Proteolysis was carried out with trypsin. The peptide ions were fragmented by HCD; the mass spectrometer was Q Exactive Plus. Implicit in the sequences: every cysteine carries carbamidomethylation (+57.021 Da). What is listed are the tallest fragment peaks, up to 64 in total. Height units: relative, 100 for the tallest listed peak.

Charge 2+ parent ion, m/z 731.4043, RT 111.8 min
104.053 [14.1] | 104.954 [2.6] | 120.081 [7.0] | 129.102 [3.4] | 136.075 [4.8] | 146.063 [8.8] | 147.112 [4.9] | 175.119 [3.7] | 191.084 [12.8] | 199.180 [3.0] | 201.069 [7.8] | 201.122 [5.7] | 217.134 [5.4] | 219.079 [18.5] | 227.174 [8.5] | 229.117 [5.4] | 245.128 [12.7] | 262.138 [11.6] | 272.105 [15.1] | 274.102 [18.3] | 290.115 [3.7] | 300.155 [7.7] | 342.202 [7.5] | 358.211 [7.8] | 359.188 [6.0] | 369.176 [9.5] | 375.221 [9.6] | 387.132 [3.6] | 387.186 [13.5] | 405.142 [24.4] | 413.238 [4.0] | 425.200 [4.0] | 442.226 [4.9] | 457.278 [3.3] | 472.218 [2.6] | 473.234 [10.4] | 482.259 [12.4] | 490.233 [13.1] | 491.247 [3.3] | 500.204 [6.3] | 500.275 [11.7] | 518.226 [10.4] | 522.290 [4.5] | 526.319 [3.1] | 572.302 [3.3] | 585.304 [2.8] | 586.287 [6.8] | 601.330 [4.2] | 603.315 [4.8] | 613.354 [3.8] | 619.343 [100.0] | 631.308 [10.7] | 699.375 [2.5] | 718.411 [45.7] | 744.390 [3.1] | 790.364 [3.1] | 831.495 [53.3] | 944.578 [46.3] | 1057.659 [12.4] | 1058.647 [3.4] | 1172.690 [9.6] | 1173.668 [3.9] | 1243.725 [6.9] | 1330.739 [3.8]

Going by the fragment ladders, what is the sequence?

Precursor record: m/z 731.4043 | charge 2+ | neutral mass 1460.794 Da.

Beginning at water plus a proton (19.018), read the y ions from the C-terminus:
y1 147.112: +128.094 = K
y2 262.138: +115.026 = D
y3 375.221: +113.083 = L/I
y4 522.290: +147.069 = F
y5 619.343: +97.053 = P
y6 718.411: +99.068 = V
y7 831.495: +113.084 = L/I
y8 944.578: +113.083 = L/I
y9 1057.659: +113.081 = L/I
y10 1172.690: +115.031 = D
y11 1243.725: +71.035 = A
The whole peptide (MH+) lies 218.08 above the last y ion, matching tentatively A + M(+15.99), or M + S, order unknown

Reading from the N-terminal end, the b series starts at a proton (1.007):
b2 219.079: +218.072 = tentatively A + M(+15.99), or M + S, order unknown
b3 290.115: +71.036 = A
b4 405.142: +115.027 = D
b5 518.226: +113.084 = L/I
b6 631.308: +113.082 = L/I
b7 744.390: +113.082 = L/I

The steps fix [gap 218.072]ADLLLVPFLDK, where a mass stands for residues that they leave open. L = Leu or Ile.

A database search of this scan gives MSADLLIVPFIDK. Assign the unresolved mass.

218.072: MS, 218.073 by calculation
The peptide's calculated mass is 1460.795 Da.

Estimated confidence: high
Fragment matches: 619.343 (y5); 831.495 (y7); 944.578 (y8); 718.411 (y6); 405.142 (b4); 219.079 (b2); 274.102 (int. SAD); 272.105 (b3-H2O); 104.053 (M immonium); 387.186 (int. SADL); 490.233 (a5); 191.084 (a2); 245.128 (int. PF); 1057.659 (y9); 262.138 (y2); 631.308 (b6); 518.226 (b5); 473.234 (int. PFID); 375.221 (y3); 1172.690 (y10); 227.174 (int. LL); 201.069 (b2-H2O); 358.211 (int. PFI); 300.155 (int. ADL); 342.202 (int. DLL); 120.081 (F immonium); 1243.725 (y11); 201.122 (int. DL-CO); 229.117 (int. DL); 217.134 (int. PF-CO); 147.112 (y1); 603.315 (a6); 522.290 (y4); 601.330 (y5-H2O); 413.238 (int. ADLL); 290.115 (b3); 387.132 (b4-H2O); 129.102 (y1-H2O); 457.278 (int. IVPF); 744.390 (b7); 199.180 (int. LL-CO)